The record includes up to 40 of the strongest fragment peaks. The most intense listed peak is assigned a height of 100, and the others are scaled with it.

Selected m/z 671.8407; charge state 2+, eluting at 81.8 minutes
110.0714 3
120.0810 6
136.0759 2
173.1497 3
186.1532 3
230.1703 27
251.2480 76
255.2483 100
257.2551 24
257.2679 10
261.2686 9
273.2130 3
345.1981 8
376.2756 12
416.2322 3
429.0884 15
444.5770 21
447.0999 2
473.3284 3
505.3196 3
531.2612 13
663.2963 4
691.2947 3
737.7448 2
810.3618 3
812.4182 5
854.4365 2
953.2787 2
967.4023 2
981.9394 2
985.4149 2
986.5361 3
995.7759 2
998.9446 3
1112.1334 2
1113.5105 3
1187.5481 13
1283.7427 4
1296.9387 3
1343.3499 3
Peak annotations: {"376.2756": "y(1)", "505.3196": "y(2)", "812.4182": "y(4)", "345.1981": "b(1)", "416.2322": "b(2)", "531.2612": "b(3)", "691.2947": "b(4)", "967.4023": "b(6)", "663.2963": "a(4)", "120.0810": "immonium F", "230.1703": "whole tag"}
Hits:
* (tmt)-DADC(cam)FEK(tmt), high
Mods: a TMT 6/10/11-plex tag on the N-terminus, carbamidomethylation on C4 and a TMT 6/10/11-plex tag on K7; Molecular formula: C52[13C]8H93N11[15N]2O19S; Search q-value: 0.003; Source protein: Homogentisate 1,2-dioxygenase (A0A3Q2CKA6); Stretches of unproven order: none

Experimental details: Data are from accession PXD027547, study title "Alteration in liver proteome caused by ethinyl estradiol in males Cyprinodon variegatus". Taxon: Cyprinodon variegatus. Conditions of this sample: run type: fraction series; material: liver; sex: male; TMT mix: 5 ethinyl estradiol 100 ng/L pools and 5 solvent control (DMSO) pools; time: 7 days exposure. enzyme=trypsin. Acquisition was done on LTQ Orbitrap Elite.